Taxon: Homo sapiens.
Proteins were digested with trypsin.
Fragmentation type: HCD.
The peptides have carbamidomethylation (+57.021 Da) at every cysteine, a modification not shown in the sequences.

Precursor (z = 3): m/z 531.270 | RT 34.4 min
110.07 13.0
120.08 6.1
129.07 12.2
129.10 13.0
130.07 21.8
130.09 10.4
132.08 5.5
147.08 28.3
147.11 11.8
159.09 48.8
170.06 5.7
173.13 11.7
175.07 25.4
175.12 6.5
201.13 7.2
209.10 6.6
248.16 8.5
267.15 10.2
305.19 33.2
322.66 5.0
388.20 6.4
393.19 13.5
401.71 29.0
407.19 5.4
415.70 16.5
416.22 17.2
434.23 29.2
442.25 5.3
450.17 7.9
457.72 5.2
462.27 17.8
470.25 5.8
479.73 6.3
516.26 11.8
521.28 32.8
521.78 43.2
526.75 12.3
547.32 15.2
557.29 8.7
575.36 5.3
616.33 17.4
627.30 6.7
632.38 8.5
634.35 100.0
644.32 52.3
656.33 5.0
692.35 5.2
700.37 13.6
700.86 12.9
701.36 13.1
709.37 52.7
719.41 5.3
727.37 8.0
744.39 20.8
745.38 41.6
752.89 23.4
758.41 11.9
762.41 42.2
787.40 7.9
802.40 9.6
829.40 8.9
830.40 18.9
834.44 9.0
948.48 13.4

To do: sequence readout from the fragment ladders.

Precursor m/z 531.270 at 3+ works out to 1590.788 Da neutral mass.

y ladder from the C-terminus, baseline water + proton = 19.018:
y1 147.11: +128.09 = K
y2 248.16: +101.05 = T
y3 305.19: +57.03 = G
y4 434.23: +129.04 = E
y5 547.32: +113.09 = L/I
y6 634.35: +87.03 = S
y7 762.41: +128.06 = Q
y8 948.48: +186.07 = W
Between the last y ion and the whole peptide (MH+): 643.32 = a gap, left open

We read the b series from the N-terminus, starting from a proton (1.007):
b2 175.07: +174.06 = a mass that would fit S + S
b4 388.20: +213.13 = tentatively G + R, or N + V, order unknown
b5 516.26: +128.06 = Q
b6 644.32: +128.06 = Q
b7 830.40: +186.08 = W

Combined: (174.06 Da)(213.13 Da)QQWQSLEGTK. These steps give only the mass of each gap. Leu and Ile weigh the same, so both are written L.

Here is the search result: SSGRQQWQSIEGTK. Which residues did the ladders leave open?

The gap of 174.06 is SS, calculated 174.064.
The gap of 213.13 is GR, calculated 213.123.
Whole peptide: calculated 1590.775 Da, measured 1590.788.

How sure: near certain
Peaks accounted for: 634.35 = y6 | 709.37 = y12++ | 644.32 = b6 | 159.09 = imm(W) | 762.41 = y7 | 745.38 = y7-NH3 | 305.19 = y3 | 434.23 = y4 | 147.08 = a2 | 175.07 = b2 | 752.89 = y13++ | 830.40 = b7 | 616.33 = a6 | 416.22 = y4-H2O | 415.70 = b7++ | 547.32 = y5 | 700.37 = y12-H2O++ | 948.48 = y8 | 129.10 = y1-H2O | 700.86 = y12-NH3++ | 516.26 = b5 | 147.11 = y1 | 173.13 = int. SI-CO | 130.09 = y1-NH3 | 802.40 = a7 | 248.16 = y2 | 201.13 = int. SI | 627.30 = b6-NH3 | 388.20 = b4 | 479.73 = b8++ | 470.25 = int. GRQQ | 407.19 = b7-NH3++ | 322.66 = b6++